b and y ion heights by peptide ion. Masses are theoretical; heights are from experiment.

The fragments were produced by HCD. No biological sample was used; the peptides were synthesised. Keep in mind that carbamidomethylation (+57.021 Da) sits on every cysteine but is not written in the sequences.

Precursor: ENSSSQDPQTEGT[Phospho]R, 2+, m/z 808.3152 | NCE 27
> 175.119 <50> (y(1))
> 244.093 <110> (b(2))
> 331.125 <130> (b(3))
> 413.154 <170> (y(3))
> 418.157 <90> (b(4))
> 505.189 <100> (b(5))
> 542.197 <80> (y(4))
> 633.247 <40> (b(6))
> 643.245 <230> (y(5))
> 686.772 <80> (y(12)(2+))
> 748.274 <210> (b(7))
> 868.356 <999> (y(7))
> 983.383 <370> (y(8))
> 1198.474 <210> (y(10))
> 1285.506 <90> (y(11))

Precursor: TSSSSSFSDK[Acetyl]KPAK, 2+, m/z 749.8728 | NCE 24
> 147.113 <120> (y(1))
> 189.087 <170> (b(2))
> 276.119 <30> (b(3))
> 315.203 <899> (y(3))
> 363.151 <40> (b(4))
> 443.298 <150> (y(4))
> 568.801 <160> (y(10)(2+))
> 612.317 <350> (y(11)(2+))
> 613.403 <410> (y(5))
> 655.833 <999> (y(12)(2+))
> 684.284 <50> (b(7))
> 699.349 <240> (y(13)(2+))
> 728.430 <130> (y(6))
> 815.462 <599> (y(7))
> 886.342 <300> (b(9))
> 962.531 <360> (y(8))
> 1049.563 <430> (y(9))
> 1056.448 <160> (b(10))
> 1136.595 <280> (y(10))
> 1184.543 <290> (b(11))
> 1223.627 <180> (y(11))
> 1310.659 <140> (y(12))
> 1352.633 <50> (b(13))

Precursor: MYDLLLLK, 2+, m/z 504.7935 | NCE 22
> 147.113 <60> (y(1))
> 260.197 <60> (y(2))
> 295.111 <300> (b(2))
> 373.281 <60> (y(3))
> 410.138 <80> (b(3))
> 439.273 <30> (y(7)(2+))
> 486.365 <60> (y(4))
> 523.222 <30> (b(4))
> 599.449 <110> (y(5))
> 636.306 <30> (b(5))
> 714.476 <999> (y(6))
> 749.390 <30> (b(6))
> 877.539 <759> (y(7))

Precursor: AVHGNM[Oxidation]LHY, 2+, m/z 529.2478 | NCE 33
> 171.113 <80> (b(2))
> 182.081 <120> (y(1))
> 308.172 <280> (b(3))
> 313.639 <30> (b(6)(2+))
> 319.140 <470> (y(2))
> 365.193 <50> (b(4))
> 438.711 <70> (b(8)(2+))
> 444.195 <999> (y(7)(2+))
> 479.236 <40> (b(5))
> 493.729 <150> (y(8)(2+))
> 626.271 <140> (b(6))
> 693.302 <40> (y(5))
> 739.356 <220> (b(7))
> 750.324 <430> (y(6))
> 887.383 <170> (y(7))

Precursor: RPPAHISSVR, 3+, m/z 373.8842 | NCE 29
> 175.119 <180> (y(1))
> 254.161 <80> (b(2))
> 274.187 <20> (y(2))
> 280.159 <330> (b(5)(2+))
> 336.701 <20> (b(6)(2+))
> 349.701 <90> (y(6)(2+))
> 351.214 <10> (b(3))
> 361.219 <110> (y(3))
> 380.217 <20> (b(7)(2+))
> 422.251 <739> (b(4))
> 433.746 <40> (y(8)(2+))
> 448.251 <999> (y(4))
> 482.272 <80> (y(9)(2+))
> 559.310 <500> (b(5))
> 561.336 <529> (y(5))
> 698.394 <40> (y(6))
> 769.432 <20> (y(7))
> 866.484 <40> (y(8))

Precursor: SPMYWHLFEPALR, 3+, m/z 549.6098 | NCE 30
> 175.119 <90> (y(1))
> 185.092 <280> (b(2))
> 228.650 <140> (y(4)(2+))
> 288.203 <20> (y(2))
> 316.133 <50> (b(3))
> 359.240 <50> (y(3))
> 401.671 <140> (b(6)(2+))
> 423.248 <10> (y(7)(2+))
> 456.293 <769> (y(4))
> 458.213 <60> (b(7)(2+))
> 479.196 <30> (b(4))
> 491.777 <500> (y(8)(2+))
> 531.747 <20> (b(8)(2+))
> 584.817 <270> (y(9)(2+))
> 585.336 <420> (y(5))
> 596.268 <30> (b(9)(2+))
> 665.275 <10> (b(5))
> 666.348 <390> (y(10)(2+))
> 731.869 <609> (y(11)(2+))
> 732.404 <999> (y(6))
> 736.855 <10> (b(12)(2+))
> 780.395 <120> (y(12)(2+))
> 802.334 <60> (b(6))
> 845.488 <350> (y(7))
> 915.418 <20> (b(7))
> 982.547 <120> (y(8))
> 1168.626 <30> (y(9))

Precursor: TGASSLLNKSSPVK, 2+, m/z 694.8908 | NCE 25
> 147.113 <500> (y(1))
> 343.234 <500> (y(3))
> 580.338 <500> (y(11)(2+))
> 615.856 <500> (y(12)(2+))
> 644.367 <250> (y(13)(2+))
> 759.436 <500> (y(7))
> 872.520 <999> (y(8))
> 985.604 <500> (y(9))
> 1046.548 <250> (b(11))
> 1072.636 <250> (y(10))
> 1242.669 <250> (b(13))

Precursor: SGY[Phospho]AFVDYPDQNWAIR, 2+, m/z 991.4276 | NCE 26
> 175.119 <80> (y(1))
> 288.203 <50> (y(2))
> 359.240 <70> (y(3))
> 388.090 <260> (b(3))
> 459.128 <310> (b(4))
> 545.319 <30> (y(4))
> 606.196 <320> (b(5))
> 659.362 <30> (y(5))
> 705.264 <200> (b(6))
> 787.421 <80> (y(6))
> 820.291 <190> (b(7))
> 902.448 <20> (y(7))
> 983.355 <150> (b(8))
> 999.501 <999> (y(8))
> 1162.564 <370> (y(9))
> 1277.591 <609> (y(10))
> 1376.659 <300> (y(11))
> 1523.728 <140> (y(12))
> 1594.765 <50> (y(13))

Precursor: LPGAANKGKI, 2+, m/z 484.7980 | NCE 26
> 211.144 <50> (b(2))
> 339.203 <20> (b(4))
> 379.730 <30> (y(8)(2+))
> 419.251 <140> (b(9)(2+))
> 428.256 <999> (y(9)(2+))
> 559.356 <10> (y(5))
> 630.393 <40> (y(6))
> 701.430 <20> (y(7))
> 758.452 <170> (y(8))
> 855.505 <80> (y(9))

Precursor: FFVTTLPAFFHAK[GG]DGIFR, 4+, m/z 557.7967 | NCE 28
> 175.119 <20> (y(1))
> 295.144 <110> (b(2))
> 322.187 <10> (y(2))
> 394.213 <50> (b(3))
> 460.751 <20> (y(7)(2+))
> 492.293 <60> (y(4))
> 495.260 <10> (b(4))
> 507.265 <739> (y(12)(3+))
> 529.281 <60> (y(8)(2+))
> 541.289 <10> (b(13)(3+))
> 544.960 <30> (y(13)(3+))
> 596.308 <50> (b(5))
> 602.815 <60> (y(9)(2+))
> 607.320 <40> (y(5))
> 676.349 <220> (y(10)(2+))
> 709.392 <20> (b(6))
> 711.867 <240> (y(11)(2+))
> 760.394 <999> (y(12)(2+))
> 816.936 <40> (y(13)(2+))
> 849.458 <30> (y(6))
> 867.460 <50> (y(14)(2+))
> 917.984 <30> (y(15)(2+))
> 920.495 <50> (y(7))
> 1057.554 <40> (y(8))
> 1204.622 <10> (y(9))

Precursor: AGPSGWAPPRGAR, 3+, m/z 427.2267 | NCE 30
> 129.066 <30> (b(2))
> 175.119 <40> (y(1))
> 327.196 <120> (y(6)(2+))
> 362.714 <150> (y(7)(2+))
> 455.754 <120> (y(8)(2+))
> 484.265 <500> (y(9)(2+))
> 527.781 <999> (y(10)(2+))
> 576.307 <160> (y(11)(2+))
> 604.818 <80> (y(12)(2+))
> 653.384 <30> (y(6))